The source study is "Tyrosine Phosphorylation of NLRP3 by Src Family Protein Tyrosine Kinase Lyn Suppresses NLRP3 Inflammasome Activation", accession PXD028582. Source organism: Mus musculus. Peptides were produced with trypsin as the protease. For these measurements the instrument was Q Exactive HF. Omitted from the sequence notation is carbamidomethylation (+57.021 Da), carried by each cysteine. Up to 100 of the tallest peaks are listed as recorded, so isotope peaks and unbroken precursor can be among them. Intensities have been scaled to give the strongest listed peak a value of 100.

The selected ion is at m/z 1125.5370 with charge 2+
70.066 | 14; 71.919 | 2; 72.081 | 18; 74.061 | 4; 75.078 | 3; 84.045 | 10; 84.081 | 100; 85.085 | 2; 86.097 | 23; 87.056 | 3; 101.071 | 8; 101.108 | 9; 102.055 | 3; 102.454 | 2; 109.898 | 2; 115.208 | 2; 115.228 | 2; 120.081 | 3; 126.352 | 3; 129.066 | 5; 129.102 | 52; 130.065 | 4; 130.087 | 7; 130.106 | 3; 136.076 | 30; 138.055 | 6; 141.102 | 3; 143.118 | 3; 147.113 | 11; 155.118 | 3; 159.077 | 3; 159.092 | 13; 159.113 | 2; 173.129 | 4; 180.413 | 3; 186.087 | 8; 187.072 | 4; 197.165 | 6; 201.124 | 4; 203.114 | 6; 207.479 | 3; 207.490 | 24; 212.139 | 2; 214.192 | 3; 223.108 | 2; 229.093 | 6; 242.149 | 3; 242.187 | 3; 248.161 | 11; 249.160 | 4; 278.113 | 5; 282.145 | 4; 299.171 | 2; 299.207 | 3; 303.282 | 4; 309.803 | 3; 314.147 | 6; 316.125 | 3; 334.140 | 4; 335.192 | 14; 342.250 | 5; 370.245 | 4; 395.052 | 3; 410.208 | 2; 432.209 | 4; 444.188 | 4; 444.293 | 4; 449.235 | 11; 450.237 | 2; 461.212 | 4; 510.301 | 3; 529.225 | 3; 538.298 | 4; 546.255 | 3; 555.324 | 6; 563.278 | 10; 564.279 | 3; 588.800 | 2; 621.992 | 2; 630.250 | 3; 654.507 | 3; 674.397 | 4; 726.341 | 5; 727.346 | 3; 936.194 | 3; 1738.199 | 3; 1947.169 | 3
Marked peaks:
y1	147.113
y2	248.161
y3	335.192
y4	449.235
y5	563.278
y6	726.341
b2	242.187
b3	299.207
b4	370.245
b6	555.324
y1-H2O	129.102
y1-NH3	130.087
y4-NH3	432.209
y5-NH3	546.255
b6-NH3	538.298
a1	101.108
a2	214.192
a4	342.250
GAG internal	186.087
LGA internal	242.149
LGAG internal	299.171
GAGQ internal	314.147
NNS internal	316.125
FGE internal	334.140
Imm-V	72.081
Imm-T	74.061
Imm-E-H2O	84.045
Imm-K-NH3	84.081
Imm-L/I	86.097
Imm-N	87.056
Imm-Q	101.071
Imm-E	102.055
Imm-F	120.081
Imm-Y	136.076
Imm-W	159.092
Imm-K-NH3 isotope	85.085
y1-H2O isotope	130.106
y4 isotope	450.237
y5 isotope	564.279
y6 isotope	727.346
Match: KLGAGQFGEVWMGYYNNSTK [secure, 99%]
Chemical formula: C102H148N26O30S
Intensity explained: 69%
Cleavages seen: 10 of 19
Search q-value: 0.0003
Protein match: Tyrosine-protein kinase Lyn (Lyn, P25911)
Position in protein: 252-271
Protein's organism: Mus musculus
Order not fixed by the main ion series: K1-L2, G5-Q6, F7-Y14